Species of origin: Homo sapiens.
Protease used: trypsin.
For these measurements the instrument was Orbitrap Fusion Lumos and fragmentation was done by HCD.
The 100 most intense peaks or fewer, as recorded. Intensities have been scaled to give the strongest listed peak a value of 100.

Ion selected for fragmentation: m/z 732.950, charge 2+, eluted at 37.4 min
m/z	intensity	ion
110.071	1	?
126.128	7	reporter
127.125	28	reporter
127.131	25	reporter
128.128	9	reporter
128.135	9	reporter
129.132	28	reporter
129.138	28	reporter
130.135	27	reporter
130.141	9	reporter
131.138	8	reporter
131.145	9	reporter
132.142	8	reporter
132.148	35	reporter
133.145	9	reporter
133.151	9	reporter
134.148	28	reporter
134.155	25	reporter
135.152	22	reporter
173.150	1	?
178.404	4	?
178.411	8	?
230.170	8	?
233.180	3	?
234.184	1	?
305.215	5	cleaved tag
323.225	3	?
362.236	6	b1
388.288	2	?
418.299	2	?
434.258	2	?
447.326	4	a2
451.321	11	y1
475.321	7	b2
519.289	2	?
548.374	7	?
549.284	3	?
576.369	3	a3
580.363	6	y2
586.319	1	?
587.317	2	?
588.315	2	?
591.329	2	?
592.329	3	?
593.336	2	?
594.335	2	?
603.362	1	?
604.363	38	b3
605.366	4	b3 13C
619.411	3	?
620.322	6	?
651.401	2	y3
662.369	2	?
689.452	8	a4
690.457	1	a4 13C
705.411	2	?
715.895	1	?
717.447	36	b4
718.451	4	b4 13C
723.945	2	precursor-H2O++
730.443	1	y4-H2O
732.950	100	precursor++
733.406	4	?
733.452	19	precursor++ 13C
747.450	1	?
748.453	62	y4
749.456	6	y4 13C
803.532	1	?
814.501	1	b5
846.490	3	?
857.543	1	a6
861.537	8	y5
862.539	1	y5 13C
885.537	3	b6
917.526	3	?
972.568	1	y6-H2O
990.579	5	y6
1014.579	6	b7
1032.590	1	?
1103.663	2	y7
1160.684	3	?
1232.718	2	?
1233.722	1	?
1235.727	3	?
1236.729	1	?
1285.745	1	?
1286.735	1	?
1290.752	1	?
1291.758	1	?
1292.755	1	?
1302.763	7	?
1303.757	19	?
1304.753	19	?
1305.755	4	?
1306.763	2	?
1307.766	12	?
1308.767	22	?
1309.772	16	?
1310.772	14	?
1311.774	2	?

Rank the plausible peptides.
1. (tmtpro)-GIEIPAEK(tmtpro)	0.99